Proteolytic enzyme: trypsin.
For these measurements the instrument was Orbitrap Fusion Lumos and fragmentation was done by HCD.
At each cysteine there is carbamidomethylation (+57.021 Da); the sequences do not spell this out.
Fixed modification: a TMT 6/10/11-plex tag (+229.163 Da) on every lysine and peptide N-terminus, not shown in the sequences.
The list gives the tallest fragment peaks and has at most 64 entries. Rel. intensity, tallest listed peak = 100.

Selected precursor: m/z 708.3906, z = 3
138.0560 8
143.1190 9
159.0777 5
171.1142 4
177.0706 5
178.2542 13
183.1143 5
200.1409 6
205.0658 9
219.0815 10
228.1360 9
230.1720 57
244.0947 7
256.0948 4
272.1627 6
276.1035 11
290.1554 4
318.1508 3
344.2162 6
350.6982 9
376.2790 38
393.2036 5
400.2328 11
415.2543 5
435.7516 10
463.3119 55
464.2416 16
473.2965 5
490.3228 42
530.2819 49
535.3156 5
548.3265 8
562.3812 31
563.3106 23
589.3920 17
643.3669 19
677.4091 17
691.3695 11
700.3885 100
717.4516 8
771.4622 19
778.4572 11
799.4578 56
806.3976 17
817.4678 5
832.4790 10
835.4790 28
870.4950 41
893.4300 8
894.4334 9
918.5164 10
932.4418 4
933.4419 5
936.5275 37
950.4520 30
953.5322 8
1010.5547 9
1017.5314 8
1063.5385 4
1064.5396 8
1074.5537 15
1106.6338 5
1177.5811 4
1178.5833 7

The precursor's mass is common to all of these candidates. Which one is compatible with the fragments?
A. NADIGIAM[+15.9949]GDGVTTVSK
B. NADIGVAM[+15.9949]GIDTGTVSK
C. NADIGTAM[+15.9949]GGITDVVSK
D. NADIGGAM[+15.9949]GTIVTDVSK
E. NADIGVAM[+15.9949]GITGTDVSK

NADIGVAM[+15.9949]GITGTDVSK, option E. Series b and y, matched ions: 8 for A, 14 for B, 8 for C, 10 for D and 17 for E.

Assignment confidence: 99%
What each peak is:
internal IG-CO	143.1190
internal TG	159.0777
internal IG	171.1142
internal M[+15.9949]G-CO	177.0706
internal M[+15.9949]G	205.0658
internal AM[+15.9949]	219.0815
internal GVA	228.1360
whole tag	230.1720
internal GIT	272.1627
internal AM[+15.9949]G	276.1035
internal VAM[+15.9949]	318.1508
b1	344.2162
y1	376.2790
b2	415.2543
y2	463.3119
b3	530.2819
y3	562.3812
b4	643.3669
y4	677.4091
b5	700.3885
a6	771.4622
y5	778.4572
b6	799.4578
y6-H2O	817.4678
y6	835.4790
b7	870.4950
y7-H2O	918.5164
y7	936.5275
b8-CH4SO	953.5322
b9-CH4SO	1010.5547
b8	1017.5314
b9	1074.5537
y9	1106.6338